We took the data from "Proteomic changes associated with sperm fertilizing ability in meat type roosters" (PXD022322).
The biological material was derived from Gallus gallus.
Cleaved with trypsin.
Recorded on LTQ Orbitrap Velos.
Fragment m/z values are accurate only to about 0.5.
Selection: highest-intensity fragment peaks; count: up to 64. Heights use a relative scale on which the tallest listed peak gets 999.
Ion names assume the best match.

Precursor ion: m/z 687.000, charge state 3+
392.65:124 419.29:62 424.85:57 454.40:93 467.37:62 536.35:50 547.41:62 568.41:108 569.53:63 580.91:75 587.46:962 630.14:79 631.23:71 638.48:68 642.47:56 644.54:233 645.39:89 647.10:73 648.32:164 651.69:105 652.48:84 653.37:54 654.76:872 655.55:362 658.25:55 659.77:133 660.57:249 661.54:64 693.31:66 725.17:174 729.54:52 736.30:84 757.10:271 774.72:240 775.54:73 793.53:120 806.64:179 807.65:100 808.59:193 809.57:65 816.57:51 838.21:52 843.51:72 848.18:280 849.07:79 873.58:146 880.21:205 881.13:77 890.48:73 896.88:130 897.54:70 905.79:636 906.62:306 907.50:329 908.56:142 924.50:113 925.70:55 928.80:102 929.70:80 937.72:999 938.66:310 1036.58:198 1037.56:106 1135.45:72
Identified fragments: {"y17++": 937.72, "y9": 907.50, "y14++": 757.10, "y16++": 880.21, "y10": 1036.58, "y15++": 806.64, "y9 M+1": 908.56, "y8": 793.53, "b8": 924.50, "y10 M+1": 1037.56, "y9++": 454.40, "y7": 736.30, "y4": 419.29, "b5": 547.41}
Putative IDs:
- GKDFVM[Oxidation]TEVENGGM[Oxidation]LGSKK [secure]
Molecular formula: C86H143N23O31S2
Share of listed intensity explained: 27%
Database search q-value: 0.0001